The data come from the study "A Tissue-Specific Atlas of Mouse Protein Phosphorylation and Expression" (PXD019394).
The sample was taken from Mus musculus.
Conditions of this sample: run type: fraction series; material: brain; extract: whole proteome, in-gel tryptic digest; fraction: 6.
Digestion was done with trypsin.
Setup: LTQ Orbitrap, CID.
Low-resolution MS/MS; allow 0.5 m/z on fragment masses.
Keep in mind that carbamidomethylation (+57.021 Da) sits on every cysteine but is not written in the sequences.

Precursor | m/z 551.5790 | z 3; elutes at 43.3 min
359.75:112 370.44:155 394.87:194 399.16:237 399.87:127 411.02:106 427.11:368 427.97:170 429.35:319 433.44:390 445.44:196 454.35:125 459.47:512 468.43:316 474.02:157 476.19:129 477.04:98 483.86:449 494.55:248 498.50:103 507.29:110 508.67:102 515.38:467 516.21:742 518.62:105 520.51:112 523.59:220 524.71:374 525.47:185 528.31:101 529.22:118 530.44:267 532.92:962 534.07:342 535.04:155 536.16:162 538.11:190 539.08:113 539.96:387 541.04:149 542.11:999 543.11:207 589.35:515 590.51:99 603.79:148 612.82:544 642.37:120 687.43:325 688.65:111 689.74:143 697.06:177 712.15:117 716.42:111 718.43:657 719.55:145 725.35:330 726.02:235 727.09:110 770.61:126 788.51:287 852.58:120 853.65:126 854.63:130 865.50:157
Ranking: unidentified
Measured neutral mass: 1651.715 Da